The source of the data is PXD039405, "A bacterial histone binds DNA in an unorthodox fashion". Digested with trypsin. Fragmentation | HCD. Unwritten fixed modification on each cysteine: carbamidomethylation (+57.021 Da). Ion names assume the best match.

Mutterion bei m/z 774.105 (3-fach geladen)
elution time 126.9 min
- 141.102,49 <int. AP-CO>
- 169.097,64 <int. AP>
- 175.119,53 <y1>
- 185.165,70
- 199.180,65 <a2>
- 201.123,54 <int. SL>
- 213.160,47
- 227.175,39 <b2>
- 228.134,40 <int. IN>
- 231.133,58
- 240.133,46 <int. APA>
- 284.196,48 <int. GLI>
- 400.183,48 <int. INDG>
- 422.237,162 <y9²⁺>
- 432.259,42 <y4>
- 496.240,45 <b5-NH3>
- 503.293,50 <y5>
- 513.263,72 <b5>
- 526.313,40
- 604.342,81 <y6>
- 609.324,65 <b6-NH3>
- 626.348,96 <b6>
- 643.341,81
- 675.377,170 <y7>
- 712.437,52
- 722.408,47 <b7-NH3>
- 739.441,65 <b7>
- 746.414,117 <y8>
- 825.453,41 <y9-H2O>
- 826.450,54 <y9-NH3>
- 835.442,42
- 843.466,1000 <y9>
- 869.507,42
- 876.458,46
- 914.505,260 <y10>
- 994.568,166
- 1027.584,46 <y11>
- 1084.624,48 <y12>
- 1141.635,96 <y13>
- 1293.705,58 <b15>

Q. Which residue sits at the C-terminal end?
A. Arginine, symbol R.

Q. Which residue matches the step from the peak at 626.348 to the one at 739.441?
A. With a residue mass of 113.084, leucine or isoleucine (L/I) matches the gap of 113.093.

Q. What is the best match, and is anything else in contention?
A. LINDGLIIGAAGAGGLAPAATAGSLR [0.99]